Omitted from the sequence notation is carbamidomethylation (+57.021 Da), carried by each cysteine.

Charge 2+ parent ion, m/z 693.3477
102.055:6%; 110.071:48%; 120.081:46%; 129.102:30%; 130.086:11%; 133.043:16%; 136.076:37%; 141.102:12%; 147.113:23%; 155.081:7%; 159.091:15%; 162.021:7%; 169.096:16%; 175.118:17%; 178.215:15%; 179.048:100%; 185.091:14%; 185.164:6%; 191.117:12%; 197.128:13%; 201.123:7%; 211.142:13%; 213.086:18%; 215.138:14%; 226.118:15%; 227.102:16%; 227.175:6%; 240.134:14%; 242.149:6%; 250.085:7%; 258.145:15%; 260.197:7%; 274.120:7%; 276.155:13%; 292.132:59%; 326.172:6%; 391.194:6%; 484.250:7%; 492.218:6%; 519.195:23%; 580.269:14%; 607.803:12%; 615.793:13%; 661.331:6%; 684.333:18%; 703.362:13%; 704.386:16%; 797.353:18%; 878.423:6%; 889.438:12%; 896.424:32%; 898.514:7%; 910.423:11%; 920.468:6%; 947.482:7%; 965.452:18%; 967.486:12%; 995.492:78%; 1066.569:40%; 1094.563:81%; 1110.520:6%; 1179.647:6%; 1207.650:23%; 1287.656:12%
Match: FAYGRSDVVVLC (99%)
Modifications: only the fixed ones
Chemical formula: C62H96N16O18S
Calculated monoisotopic mass: 1384.6809 Da
Explained intensity: 51%
Bond coverage: 6 of 11
Stretches of unproven order: F1-G4, R5-D7
Annotation: 179.048 y(1), 292.132 y(2), 391.194 y(3), 947.482 y(8), 797.353 b(7), 896.424 b(8), 995.492 b(9), 1094.563 b(10), 1207.650 b(11), 274.120 y(2)-H2O, 878.423 b(8)-H2O, 191.117 a(2), 967.486 a(9), 1066.569 a(10), 1179.647 a(11), 684.333 p-H2O^2, 120.081 Imm-F, 133.043 Imm-C(cam), 136.076 Imm-Y

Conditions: Sample details: run type: standard; material: synthetic tryptic peptide pool. Which instrument and fragmentation? Orbitrap Fusion ETD and HCD. Sample: chemically synthesised peptides.